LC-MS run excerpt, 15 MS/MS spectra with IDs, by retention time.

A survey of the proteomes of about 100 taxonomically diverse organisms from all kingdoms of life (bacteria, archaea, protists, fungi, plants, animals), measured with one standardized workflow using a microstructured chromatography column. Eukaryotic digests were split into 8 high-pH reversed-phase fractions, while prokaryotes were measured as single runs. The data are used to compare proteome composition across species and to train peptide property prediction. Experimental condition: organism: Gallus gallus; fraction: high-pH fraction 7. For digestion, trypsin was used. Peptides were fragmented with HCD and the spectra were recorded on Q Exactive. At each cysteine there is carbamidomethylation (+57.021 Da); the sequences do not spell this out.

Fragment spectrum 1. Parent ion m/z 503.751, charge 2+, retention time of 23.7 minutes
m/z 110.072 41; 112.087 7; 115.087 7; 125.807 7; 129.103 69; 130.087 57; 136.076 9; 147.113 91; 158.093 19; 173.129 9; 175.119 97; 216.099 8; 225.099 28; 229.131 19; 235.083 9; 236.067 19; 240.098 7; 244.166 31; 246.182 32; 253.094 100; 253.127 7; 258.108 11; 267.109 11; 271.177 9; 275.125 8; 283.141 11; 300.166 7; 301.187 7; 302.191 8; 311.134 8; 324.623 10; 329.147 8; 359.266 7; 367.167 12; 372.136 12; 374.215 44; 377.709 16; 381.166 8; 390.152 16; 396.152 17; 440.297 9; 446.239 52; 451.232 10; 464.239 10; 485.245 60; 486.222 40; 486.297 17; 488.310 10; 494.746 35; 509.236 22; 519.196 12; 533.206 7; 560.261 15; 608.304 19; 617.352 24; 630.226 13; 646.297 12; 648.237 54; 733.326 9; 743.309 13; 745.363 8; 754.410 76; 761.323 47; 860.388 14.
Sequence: DHHEEIVK
How sure: high
Calculated monoisotopic mass: 1005.4880 Da; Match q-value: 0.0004; Source protein: IQ motif containing GTPase activating protein 2 (IQGAP2, A0A8V0Y7K9); Position in protein: 832-839; Taxon: Gallus gallus
Peaks accounted for:
b2: 253.094
y1: 147.113
y6: 754.410
y1-H2O: 129.103
y1-NH3: 130.087
b5: 648.237
y7²⁺: 446.239
b6: 761.323
H immonium: 110.072
prec-H2O²⁺: 494.746
y2: 246.182
a2: 225.099
y5: 617.352
int. HEEI: 509.236
int. HEE: 396.152
b3: 390.152
y6²⁺: 377.709
b7: 860.388
b6-H2O: 743.309
b5-H2O: 630.226
b4: 519.196
int. HE: 267.109
y4: 488.310
b5²⁺: 324.623
a6: 733.326
b2-H2O: 235.083
int. HH: 275.125
b6²⁺: 381.166
y3: 359.266

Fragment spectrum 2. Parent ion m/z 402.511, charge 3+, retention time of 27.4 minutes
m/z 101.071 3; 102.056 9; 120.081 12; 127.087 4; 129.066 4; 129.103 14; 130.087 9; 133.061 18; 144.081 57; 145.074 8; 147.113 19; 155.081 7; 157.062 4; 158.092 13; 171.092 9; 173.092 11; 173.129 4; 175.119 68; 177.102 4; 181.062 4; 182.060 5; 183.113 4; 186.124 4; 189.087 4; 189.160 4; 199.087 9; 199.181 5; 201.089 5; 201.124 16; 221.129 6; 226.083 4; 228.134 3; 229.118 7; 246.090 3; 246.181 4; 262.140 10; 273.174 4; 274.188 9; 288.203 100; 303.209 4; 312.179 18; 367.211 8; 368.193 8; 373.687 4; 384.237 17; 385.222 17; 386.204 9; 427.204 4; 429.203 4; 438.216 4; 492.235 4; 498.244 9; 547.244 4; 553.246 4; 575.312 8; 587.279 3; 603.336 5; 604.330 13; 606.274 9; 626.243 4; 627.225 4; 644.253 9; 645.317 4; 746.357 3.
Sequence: ENSETFADHR
How sure: high
Calculated monoisotopic mass: 1204.5109 Da; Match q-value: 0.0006
Peaks accounted for:
y1: 175.119
y2: 312.179
y1-NH3: 158.092
F immonium: 120.081
y4: 498.244
a1: 102.056
b2-H2O: 226.083
y6²⁺: 373.687
y5: 645.317
y7-H2O²⁺: 429.203
y3: 427.204
y6: 746.357

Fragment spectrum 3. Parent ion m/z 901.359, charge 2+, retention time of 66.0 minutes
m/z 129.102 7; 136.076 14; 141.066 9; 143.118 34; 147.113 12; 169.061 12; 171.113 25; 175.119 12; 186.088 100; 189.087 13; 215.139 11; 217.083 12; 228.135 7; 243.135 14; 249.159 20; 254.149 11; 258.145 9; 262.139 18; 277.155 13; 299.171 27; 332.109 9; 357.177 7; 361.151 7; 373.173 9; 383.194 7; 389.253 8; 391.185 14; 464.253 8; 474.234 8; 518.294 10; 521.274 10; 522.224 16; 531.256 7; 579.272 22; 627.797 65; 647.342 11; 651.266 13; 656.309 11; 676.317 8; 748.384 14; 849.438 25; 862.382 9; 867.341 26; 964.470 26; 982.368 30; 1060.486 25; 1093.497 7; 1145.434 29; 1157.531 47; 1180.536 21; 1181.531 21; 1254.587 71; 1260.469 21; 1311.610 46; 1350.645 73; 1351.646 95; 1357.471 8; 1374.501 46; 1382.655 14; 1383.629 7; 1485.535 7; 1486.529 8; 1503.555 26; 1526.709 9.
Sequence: ANLENDYDSEEMEDK
How sure: high
Calculated monoisotopic mass: 1800.6996 Da; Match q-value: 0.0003
Peaks accounted for:
b2: 186.088
y11: 1374.501
y8: 982.368
y9: 1145.434
b3: 299.171
y7: 867.341
y12: 1503.555
y10: 1260.469
y2: 262.139
y4: 522.224
y3: 391.185
Y immonium: 136.076
y5: 651.266
b2-NH3: 169.061
y1: 147.113
int. DSE: 332.109
y3-H2O: 373.173
y12-NH3: 1486.529
y11-NH3: 1357.471
y1-H2O: 129.102
int. NLE: 357.177
y12-H2O: 1485.535

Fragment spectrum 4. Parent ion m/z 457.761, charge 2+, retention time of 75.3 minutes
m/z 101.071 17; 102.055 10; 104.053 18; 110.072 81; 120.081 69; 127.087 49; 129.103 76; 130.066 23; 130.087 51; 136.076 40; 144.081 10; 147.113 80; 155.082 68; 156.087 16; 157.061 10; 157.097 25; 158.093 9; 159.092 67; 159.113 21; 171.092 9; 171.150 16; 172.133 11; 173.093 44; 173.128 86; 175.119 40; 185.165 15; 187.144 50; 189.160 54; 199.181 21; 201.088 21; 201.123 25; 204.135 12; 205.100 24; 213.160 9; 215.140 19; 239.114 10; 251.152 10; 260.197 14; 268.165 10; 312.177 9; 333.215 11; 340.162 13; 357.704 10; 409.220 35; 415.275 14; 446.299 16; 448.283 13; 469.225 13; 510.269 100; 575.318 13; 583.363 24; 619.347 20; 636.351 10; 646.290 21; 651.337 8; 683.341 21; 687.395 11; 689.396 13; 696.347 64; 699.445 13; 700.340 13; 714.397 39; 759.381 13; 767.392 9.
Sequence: SLMHLSVK
How sure: high
Calculated monoisotopic mass: 913.5055 Da; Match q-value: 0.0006; Source protein: Maestro heat like repeat family member 1 (LOC101749352, A0A8V0YAY2); Position in protein: 669-676; Taxon: Gallus gallus
Peaks accounted for:
a2: 173.128
H immonium: 110.072
y1: 147.113
y1-H2O: 129.103
y1-NH3: 130.087
y6: 714.397
b2: 201.123
y5: 583.363
y4-NH3²⁺: 215.140
M immonium: 104.053
y4: 446.299
b4: 469.225
y3: 333.215
y6²⁺: 357.704
b6-H2O: 651.337

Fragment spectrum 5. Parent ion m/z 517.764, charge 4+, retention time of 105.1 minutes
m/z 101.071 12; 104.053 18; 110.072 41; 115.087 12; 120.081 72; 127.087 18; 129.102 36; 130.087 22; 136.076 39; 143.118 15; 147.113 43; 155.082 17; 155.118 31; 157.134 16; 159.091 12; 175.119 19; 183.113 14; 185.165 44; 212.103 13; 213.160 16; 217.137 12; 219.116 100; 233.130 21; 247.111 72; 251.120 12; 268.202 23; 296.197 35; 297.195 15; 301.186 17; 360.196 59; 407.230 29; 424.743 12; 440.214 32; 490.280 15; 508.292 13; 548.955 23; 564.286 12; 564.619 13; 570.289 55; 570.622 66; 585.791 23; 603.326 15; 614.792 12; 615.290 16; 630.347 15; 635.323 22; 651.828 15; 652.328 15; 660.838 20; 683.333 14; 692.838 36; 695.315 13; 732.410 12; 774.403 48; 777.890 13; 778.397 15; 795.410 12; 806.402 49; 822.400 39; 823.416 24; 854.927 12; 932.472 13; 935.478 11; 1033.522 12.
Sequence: M[+15.9949]VIPGGIDVHTHLQM[+15.9949]PYK
How sure: high
Calculated monoisotopic mass: 2067.0282 Da; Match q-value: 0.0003
Peaks accounted for:
a2: 219.116
b2: 247.111
y15³⁺ iso1: 570.622
b3: 360.196
y15³⁺: 570.289
y14²⁺: 806.402
y14-CH4SO²⁺: 774.403
int. VI-CO: 185.165
y1: 147.113
H immonium: 110.072
b15-H2O²⁺: 822.400
Y immonium: 136.076
y1-H2O: 129.102
y11²⁺: 692.838
b3-CH4SO: 296.197
int. PGGID: 440.214
y3: 407.230
y9²⁺: 585.791
y10²⁺: 635.323
y1-NH3: 130.087
y11-CH4SO²⁺: 660.838
M immonium: 104.053
int. PG-CO: 127.087
int. PG: 155.082
int. VI: 213.160
y13²⁺ iso1: 778.397
y10-CH4SO²⁺: 603.326
b2-CH4SO: 183.113
int. PGG: 212.103
y7: 932.472
y13²⁺: 777.890
y15²⁺: 854.927
y6: 795.410
y8: 1033.522
Q immonium: 101.071

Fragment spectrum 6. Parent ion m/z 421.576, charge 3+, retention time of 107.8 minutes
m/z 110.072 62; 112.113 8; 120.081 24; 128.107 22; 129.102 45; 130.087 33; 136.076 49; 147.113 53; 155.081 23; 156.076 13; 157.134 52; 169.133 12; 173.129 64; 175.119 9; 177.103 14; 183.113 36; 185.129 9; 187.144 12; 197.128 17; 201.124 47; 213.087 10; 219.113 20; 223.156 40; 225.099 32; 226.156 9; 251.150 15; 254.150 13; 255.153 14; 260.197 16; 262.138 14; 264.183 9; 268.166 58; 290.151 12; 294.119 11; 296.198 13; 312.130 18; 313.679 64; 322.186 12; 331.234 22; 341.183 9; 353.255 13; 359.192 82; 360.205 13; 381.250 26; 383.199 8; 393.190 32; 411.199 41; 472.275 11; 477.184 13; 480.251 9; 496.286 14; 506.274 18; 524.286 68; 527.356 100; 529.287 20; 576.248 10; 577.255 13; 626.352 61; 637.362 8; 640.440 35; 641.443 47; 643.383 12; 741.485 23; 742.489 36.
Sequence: SHSVLIPGLPDK
How sure: high
Calculated monoisotopic mass: 1261.7030 Da; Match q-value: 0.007; Source protein: Enhancer of mRNA-decapping protein 4 (EDC4, A0A1D5P1Q3); Position in protein: 671-682; Taxon: Gallus gallus
Peaks accounted for:
y3: 359.192
b5: 524.286
y6²⁺: 313.679
H immonium: 110.072
y6: 626.352
int. IPG: 268.166
y1: 147.113
y1-H2O: 129.102
b4: 411.199
y1-NH3: 130.087
b2: 225.099
b4-H2O: 393.190
int. LIPG: 381.250
b3: 312.130
b5-H2O: 506.274
a5: 496.286
y2: 262.138
y4: 472.275
b3-H2O: 294.119
y3-H2O: 341.183
b6: 637.362

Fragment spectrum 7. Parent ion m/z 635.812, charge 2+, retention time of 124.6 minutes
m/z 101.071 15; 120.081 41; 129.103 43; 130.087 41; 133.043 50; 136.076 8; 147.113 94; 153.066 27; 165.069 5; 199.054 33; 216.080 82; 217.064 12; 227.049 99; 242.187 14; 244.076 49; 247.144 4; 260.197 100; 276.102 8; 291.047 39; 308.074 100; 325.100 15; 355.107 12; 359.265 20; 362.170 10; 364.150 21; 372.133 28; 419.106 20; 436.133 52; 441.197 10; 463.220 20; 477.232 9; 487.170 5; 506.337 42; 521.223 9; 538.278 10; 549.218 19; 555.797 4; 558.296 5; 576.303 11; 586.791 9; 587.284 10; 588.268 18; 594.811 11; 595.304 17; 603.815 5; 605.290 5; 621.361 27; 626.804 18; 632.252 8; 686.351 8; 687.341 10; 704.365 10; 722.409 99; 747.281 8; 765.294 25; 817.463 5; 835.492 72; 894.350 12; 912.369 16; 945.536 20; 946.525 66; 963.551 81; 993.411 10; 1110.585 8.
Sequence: CM[+15.9949]QLTDFVLK
How sure: high
Calculated monoisotopic mass: 1269.6097 Da; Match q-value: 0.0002; Source protein: Large ribosomal subunit protein eL14 (RPL14, A0A8V0Z4Q7); Position in protein: 63-72; Taxon: Gallus gallus
Peaks accounted for:
b2: 308.074
y2: 260.197
y6: 722.409
y1: 147.113
y8: 963.551
y7: 835.492
y8-NH3: 946.525
b3: 436.133
a1: 133.043
b2-CH4SO: 244.076
y1-H2O: 129.103
y4: 506.337
F immonium: 120.081
y1-NH3: 130.087
b3-CH4SO: 372.133
y5: 621.361
b6: 765.294
int. TDF: 364.150
y3: 359.265
int. TDFV: 463.220
y8-H2O: 945.536
b3-NH3: 419.106
b4: 549.218
prec-H2O²⁺: 626.804
b7: 912.369
Q immonium: 101.071
y2-H2O: 242.187
b7-H2O: 894.350
int. DFV: 362.170
b8-H2O: 993.411
int. LTDF: 477.232
a4: 521.223
b6-H2O: 747.281
int. M[+15.9949]Q: 276.102
b5-H2O: 632.252
y9: 1110.585
prec-CH4SO²⁺: 603.815
y9²⁺: 555.797
int. FV: 247.144

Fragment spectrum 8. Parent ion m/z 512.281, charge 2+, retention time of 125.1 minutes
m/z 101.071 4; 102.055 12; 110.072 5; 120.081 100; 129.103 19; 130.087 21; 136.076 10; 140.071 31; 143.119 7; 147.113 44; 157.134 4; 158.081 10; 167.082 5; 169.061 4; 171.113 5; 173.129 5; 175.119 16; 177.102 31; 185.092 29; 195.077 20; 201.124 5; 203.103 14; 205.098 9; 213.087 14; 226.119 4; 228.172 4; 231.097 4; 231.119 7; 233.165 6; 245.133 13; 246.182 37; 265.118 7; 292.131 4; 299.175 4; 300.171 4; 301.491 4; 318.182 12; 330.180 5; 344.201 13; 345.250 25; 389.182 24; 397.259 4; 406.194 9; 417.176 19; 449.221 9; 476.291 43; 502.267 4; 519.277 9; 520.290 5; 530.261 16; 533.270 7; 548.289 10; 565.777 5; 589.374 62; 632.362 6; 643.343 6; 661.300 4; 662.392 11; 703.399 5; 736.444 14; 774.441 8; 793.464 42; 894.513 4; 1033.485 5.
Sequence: ETGFLMVVK
How sure: high
Calculated monoisotopic mass: 1022.5471 Da; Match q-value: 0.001; Source protein: COX assembly mitochondrial protein (CMC1, A0A8V0XHF8); Position in protein: 68-76; Taxon: Gallus gallus
Peaks accounted for:
F immonium: 120.081
y5: 589.374
y1: 147.113
y4: 476.291
y7: 793.464
y2: 246.182
int. GF-CO: 177.102
y3: 345.250
y1-NH3: 130.087
b4-H2O: 417.176
y1-H2O: 129.103
b5-H2O: 530.261
b2-H2O: 213.087
a2: 203.103
y6: 736.444
int. LMV: 344.201
int. LM: 245.133
a1: 102.055
int. GFL: 318.182
int. GF: 205.098
int. GFLM: 449.221
b2: 231.097
y2-H2O: 228.172
y8: 894.513
b6-H2O: 661.300

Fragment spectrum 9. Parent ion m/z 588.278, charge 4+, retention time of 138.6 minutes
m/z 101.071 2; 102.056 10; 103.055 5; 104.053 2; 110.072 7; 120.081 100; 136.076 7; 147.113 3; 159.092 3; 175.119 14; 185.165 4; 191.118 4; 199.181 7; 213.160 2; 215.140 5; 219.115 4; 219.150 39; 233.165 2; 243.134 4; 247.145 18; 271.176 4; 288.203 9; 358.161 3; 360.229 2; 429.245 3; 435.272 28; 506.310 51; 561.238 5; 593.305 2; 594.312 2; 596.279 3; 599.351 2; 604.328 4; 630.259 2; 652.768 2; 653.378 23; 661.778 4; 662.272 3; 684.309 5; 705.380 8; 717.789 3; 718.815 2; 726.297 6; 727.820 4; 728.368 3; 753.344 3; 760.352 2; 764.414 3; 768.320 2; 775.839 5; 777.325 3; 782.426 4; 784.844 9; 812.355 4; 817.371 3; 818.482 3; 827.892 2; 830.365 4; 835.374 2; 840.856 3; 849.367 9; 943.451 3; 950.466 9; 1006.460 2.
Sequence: FVLEDGAHHM[+15.9949]VDSNEFAFIR
How sure: high
Calculated monoisotopic mass: 2349.0848 Da; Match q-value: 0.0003; Source protein: Elongation factor G, mitochondrial (GFM1, F1P0J0); Position in protein: 596-615; Taxon: Gallus gallus
Peaks accounted for:
F immonium: 120.081
y4: 506.310
a2: 219.150
y3: 435.272
y5: 653.378
b2: 247.145
y1: 175.119
E immonium: 102.056
b15²⁺: 849.367
y2: 288.203
b14²⁺: 784.844
H immonium: 110.072
int. LE-CO: 215.140
b12²⁺: 684.309
b14-H2O²⁺: 775.839
int. VL-CO: 185.165
y6: 782.426
int. FA-CO: 191.118
int. FA: 219.115
y2-NH3: 271.176
int. LE: 243.134
b13²⁺: 727.820
b15-NH3²⁺: 840.856
y6-H2O: 764.414
int. LED: 358.161
M immonium: 104.053
int. VL: 213.160
b3: 360.229
b13-H2O²⁺: 718.815

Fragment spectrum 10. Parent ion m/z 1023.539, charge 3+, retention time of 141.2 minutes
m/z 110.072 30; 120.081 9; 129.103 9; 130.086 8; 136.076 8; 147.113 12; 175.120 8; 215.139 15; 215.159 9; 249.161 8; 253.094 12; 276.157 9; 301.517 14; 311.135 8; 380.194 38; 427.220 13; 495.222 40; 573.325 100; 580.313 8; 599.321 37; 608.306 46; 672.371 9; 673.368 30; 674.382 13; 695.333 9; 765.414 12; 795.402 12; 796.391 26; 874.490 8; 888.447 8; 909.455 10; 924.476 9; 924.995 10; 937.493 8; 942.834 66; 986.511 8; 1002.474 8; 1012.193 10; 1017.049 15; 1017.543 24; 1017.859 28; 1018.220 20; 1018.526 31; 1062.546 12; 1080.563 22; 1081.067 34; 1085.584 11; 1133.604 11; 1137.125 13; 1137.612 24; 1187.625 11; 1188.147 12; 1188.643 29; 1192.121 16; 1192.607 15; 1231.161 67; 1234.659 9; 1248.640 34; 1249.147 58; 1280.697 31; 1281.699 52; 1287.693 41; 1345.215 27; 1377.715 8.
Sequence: LEHDLSTIQALSAVHRPDAEGAAIPSLEK
How sure: fairly high
Calculated monoisotopic mass: 3067.5938 Da; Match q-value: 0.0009; Source protein: Protein CASP (CUX1, A0A8V1AJB3); Position in protein: 445-473; Taxon: Gallus gallus
Peaks accounted for:
y5: 573.325
y24²⁺: 1231.161
y27³⁺: 942.834
b24²⁺ iso1: 1249.147
b5: 608.306
y25²⁺: 1287.693
b4: 495.222
b3: 380.194
b24²⁺: 1248.640
y21²⁺ iso1: 1081.067
H immonium: 110.072
prec-NH3³⁺: 1017.859
y26²⁺: 1345.215
b7: 796.391
prec-H2O³⁺: 1017.543
y21²⁺: 1080.563
b23²⁺: 1192.121
a2: 215.139
int. PSLE: 427.220
y22²⁺: 1137.125
int. HD: 253.094
y1: 147.113
y23²⁺: 1187.625
y11: 1085.584
b8: 909.455
y2: 276.157
y18²⁺: 924.476
b6: 695.333
y1-H2O: 129.103
a5: 580.313
y1-NH3: 130.086

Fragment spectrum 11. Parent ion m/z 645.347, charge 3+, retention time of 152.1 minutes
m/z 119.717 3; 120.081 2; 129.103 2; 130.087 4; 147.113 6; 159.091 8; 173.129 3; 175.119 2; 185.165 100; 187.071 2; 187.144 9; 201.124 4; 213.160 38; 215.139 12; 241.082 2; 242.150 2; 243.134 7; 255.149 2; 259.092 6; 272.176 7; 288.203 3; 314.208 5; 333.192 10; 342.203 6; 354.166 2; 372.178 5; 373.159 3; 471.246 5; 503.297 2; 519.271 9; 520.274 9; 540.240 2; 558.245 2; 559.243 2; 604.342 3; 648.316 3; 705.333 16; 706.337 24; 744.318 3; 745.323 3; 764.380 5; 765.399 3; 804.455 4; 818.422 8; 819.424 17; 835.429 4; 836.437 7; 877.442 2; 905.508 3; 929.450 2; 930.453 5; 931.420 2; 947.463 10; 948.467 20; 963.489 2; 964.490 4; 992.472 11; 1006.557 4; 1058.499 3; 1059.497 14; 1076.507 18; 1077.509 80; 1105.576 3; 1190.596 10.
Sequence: TIMPDGTIVTTVTTIQSR
How sure: fairly high
Calculated monoisotopic mass: 1933.0190 Da; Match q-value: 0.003
Peaks accounted for:
b2: 215.139
a2: 187.144
y9: 1006.557
y7: 804.455
y5: 604.342
y8: 905.508
y4: 503.297
y1: 175.119

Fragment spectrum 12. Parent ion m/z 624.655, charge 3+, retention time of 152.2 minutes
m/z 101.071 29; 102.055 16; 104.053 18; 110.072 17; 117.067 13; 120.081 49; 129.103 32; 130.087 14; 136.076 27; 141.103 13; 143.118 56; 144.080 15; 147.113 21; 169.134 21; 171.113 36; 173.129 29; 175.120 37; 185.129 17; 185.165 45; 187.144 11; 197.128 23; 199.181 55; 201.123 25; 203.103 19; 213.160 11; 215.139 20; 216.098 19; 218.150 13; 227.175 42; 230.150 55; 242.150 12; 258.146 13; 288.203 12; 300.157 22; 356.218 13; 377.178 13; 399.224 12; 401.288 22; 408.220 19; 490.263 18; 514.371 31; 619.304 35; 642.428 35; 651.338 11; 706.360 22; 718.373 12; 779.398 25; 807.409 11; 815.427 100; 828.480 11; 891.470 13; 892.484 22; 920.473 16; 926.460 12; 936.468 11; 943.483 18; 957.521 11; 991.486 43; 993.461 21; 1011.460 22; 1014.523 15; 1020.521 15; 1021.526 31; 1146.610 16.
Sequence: GIEVLTNMAQPVELSDR
How sure: high
Calculated monoisotopic mass: 1870.9459 Da; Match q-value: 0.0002
Peaks accounted for:
y7: 815.427
a2: 143.118
y1: 175.120
b2: 171.113
y5: 619.304
Q immonium: 101.071
b3: 300.157
y7²⁺: 408.220
y8: 943.483
y4: 490.263
M immonium: 104.053
E immonium: 102.055
y9: 1014.523
y3: 377.178
y6: 718.373
b4: 399.224
y8-NH3: 926.460

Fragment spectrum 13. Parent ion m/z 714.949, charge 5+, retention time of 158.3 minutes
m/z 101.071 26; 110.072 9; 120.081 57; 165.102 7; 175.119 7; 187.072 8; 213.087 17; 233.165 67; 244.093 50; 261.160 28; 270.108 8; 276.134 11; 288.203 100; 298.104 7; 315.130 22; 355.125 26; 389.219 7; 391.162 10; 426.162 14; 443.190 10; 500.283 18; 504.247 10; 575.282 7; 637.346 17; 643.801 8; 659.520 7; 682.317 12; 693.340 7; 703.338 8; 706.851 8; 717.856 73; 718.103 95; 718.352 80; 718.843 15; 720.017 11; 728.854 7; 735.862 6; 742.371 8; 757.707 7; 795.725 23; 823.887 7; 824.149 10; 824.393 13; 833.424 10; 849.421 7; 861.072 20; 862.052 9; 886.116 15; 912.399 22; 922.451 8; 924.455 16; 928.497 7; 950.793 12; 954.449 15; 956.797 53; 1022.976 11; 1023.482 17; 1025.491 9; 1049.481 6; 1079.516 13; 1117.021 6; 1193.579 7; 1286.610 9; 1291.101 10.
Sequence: LFQDAGAPDGTLNIIHGQHEAVNFICDHPDIR
How sure: high
Calculated monoisotopic mass: 3569.7110 Da; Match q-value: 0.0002; Source protein: Methylmalonate-semialdehyde/malonate-semialdehyde dehydrogenase [acylating], mitochondrial (ALDH6A1, A0A8V0XYN4); Position in protein: 227-258; Taxon: Gallus gallus
Peaks accounted for:
y2: 288.203
a2: 233.165
F immonium: 120.081
y25³⁺: 956.797
int. QD: 244.093
b2: 261.160
Q immonium: 101.071
y20³⁺: 795.725
int. QDA: 315.130
y7: 912.399
y4: 500.283
y17²⁺ iso1: 1023.482
y5: 637.346
int. PD: 213.087
y24³⁺: 924.455
y16²⁺: 954.449
y23³⁺: 886.116
y18²⁺: 1079.516
y17³⁺: 682.317
y17²⁺: 1022.976
int. FQ: 276.134
y18³⁺: 720.017
int. FQD: 391.162
b4: 504.247
y21³⁺: 833.424
y10: 1286.610
H immonium: 110.072
y8: 1025.491
int. PDG: 270.108
b7: 703.338
y10²⁺: 643.801
int. DA: 187.072
b3: 389.219
b24³⁺: 849.421
y12²⁺: 728.854
y1: 175.119
y11²⁺: 693.340
b5: 575.282
y19³⁺: 757.707

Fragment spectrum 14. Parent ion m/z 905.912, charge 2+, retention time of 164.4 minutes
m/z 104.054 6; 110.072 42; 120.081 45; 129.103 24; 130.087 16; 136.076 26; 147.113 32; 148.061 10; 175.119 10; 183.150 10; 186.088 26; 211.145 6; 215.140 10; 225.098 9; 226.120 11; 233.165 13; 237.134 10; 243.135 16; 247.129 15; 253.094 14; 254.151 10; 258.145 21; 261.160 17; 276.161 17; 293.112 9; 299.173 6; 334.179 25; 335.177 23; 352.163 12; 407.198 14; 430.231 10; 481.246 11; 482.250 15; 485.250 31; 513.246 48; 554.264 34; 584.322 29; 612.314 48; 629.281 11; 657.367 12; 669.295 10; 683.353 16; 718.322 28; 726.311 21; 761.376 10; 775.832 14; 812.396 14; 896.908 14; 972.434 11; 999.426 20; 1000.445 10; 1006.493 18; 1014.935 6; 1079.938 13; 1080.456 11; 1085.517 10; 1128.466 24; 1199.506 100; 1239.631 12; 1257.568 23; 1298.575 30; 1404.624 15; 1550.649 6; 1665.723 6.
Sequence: LFDHVAECLGDFMEK
How sure: high
Calculated monoisotopic mass: 1809.8066 Da; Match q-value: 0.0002
Peaks accounted for:
y10: 1199.506
b5: 612.314
b4: 513.246
F immonium: 120.081
H immonium: 110.072
y4: 554.264
y1: 147.113
a4: 485.250
y11: 1298.575
a5: 584.322
y12²⁺: 718.322
y1-H2O: 129.103
y9: 1128.466
b11: 1257.568
y2-H2O: 258.145
y6: 726.311
y8: 999.426
b2: 261.160
y2: 276.161
b6: 683.353
y1-NH3: 130.087
b12: 1404.624
b7: 812.396
y3: 407.198
y13²⁺: 775.832
prec-H2O²⁺: 896.908
int. DH: 253.094
a2: 233.165
int. DHV: 352.163
b8: 972.434
b11²⁺: 629.281
int. HV: 237.134
b9: 1085.517
y5: 669.295
int. DH-CO: 225.098
y13: 1550.649
M immonium: 104.054

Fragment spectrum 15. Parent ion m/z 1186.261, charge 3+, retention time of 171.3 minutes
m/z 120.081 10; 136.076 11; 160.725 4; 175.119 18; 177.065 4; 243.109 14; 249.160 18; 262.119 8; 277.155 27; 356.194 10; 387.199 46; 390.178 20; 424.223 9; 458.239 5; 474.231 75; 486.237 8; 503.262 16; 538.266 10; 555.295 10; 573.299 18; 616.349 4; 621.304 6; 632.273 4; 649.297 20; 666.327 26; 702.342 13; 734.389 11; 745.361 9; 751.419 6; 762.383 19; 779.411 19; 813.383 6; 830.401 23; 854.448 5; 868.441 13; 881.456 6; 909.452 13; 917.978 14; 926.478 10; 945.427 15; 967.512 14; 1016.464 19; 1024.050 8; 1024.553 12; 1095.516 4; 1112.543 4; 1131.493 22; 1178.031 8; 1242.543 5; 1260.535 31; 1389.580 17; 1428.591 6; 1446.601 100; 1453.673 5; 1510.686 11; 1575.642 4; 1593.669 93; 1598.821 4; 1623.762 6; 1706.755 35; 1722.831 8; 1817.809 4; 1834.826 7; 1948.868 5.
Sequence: TERPVNSAALSPIFDHVVLGGGQEAMDVTTTSTR
How sure: fairly high
Calculated monoisotopic mass: 3555.7628 Da; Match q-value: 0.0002; Source protein: Eukaryotic translation initiation factor 3 subunit I (EIF3I, E1C6T8); Position in protein: 228-261; Taxon: Gallus gallus
Peaks accounted for:
b3: 387.199
y1: 175.119
b18²⁺: 967.512
b17²⁺: 917.978
b9-NH3: 909.452
b16²⁺: 868.441
b19²⁺ iso1: 1024.553
y15: 1510.686
b9: 926.478
F immonium: 120.081
b19²⁺: 1024.050
y17: 1722.831
y16: 1623.762
y14: 1453.673
b15: 1598.821